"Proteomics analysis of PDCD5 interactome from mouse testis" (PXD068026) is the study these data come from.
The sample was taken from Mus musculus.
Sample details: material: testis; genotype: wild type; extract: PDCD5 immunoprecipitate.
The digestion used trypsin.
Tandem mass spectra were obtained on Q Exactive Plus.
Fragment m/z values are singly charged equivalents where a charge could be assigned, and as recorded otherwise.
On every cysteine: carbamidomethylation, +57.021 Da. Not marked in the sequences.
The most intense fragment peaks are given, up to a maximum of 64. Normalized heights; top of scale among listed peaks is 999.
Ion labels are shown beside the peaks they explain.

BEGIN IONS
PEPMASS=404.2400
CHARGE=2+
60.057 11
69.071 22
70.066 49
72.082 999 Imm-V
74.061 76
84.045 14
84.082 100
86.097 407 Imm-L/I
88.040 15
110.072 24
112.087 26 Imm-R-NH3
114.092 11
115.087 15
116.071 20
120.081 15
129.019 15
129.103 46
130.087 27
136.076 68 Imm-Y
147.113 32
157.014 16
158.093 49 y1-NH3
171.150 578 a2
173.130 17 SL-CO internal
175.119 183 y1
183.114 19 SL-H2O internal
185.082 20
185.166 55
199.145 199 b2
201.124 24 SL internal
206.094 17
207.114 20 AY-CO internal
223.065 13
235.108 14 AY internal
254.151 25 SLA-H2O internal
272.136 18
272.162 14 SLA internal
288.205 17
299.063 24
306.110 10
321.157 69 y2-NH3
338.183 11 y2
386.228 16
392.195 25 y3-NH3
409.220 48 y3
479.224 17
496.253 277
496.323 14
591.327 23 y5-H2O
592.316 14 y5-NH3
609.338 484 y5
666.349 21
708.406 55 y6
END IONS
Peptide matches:
1) VVSLAYR (0.75)
2) VVLSAYR (0.20)
These differ by one swap of neighbours.